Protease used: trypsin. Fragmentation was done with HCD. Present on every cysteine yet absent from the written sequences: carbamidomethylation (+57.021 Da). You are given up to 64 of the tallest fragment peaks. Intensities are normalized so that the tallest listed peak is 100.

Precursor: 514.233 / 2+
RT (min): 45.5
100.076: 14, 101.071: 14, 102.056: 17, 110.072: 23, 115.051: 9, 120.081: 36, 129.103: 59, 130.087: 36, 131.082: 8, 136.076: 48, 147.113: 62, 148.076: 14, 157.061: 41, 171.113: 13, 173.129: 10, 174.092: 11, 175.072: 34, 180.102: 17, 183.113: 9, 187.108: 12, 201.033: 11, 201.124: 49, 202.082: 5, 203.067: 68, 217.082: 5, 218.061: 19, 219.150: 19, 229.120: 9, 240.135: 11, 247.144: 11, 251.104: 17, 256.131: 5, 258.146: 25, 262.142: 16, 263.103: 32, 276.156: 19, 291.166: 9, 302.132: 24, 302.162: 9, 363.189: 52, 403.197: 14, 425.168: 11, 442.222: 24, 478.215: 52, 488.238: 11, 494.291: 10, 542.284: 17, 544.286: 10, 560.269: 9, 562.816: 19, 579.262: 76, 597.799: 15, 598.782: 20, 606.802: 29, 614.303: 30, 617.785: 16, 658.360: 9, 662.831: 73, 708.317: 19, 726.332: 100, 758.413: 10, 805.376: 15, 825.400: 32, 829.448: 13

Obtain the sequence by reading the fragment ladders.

Taking the precursor at m/z 514.233 with its charge of 2+, we get a neutral mass of 1026.451 Da.

y series (read from the C-terminus; start 19.018, water plus a proton):
y1 147.113: +128.095 = K
y2 276.156: +129.043 = E
y3 363.189: +87.033 = S
y4 478.215: +115.026 = perhaps D
y5 579.262: +101.047 = T
y6 726.332: +147.070 = F
y7 825.400: +99.068 = V
Taking the last y ion from MH+ leaves 202.06 = a gap that may be A + M, or D + S (this step gives no order)

For the b series, read from the N-terminus and start from a proton (1.007):
b2 203.067: +202.060 = a gap that may be A + M, or D + S (this step gives no order)
b3 302.132: +99.065 = V

Partial sequence: [202.060 Da]VFT[115.026 Da]SEK.

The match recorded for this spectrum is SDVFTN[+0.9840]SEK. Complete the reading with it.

SD accounts for the 202.060 gap (calc. 202.059).
N[+0.9840] accounts for the 115.026 gap (calc. 115.027).
Whole peptide: calculated 1026.451 Da, measured 1026.451.

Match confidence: 99%
Annotated peaks:
- y6, 726.332
- y5, 579.262
- b2, 203.067
- y1, 147.113
- y1-H2O, 129.103
- y4, 478.215
- y3, 363.189
- imm. F, 120.081
- y1-NH3, 130.087
- a2, 175.072
- y7, 825.400
- y2-H2O, 258.146
- b3, 302.132
- y6-H2O, 708.317
- internal-VF-CO, 219.150
- y2, 276.156
- imm. E, 102.056
- internal-VF, 247.144
- internal-TN[+0.9840], 217.082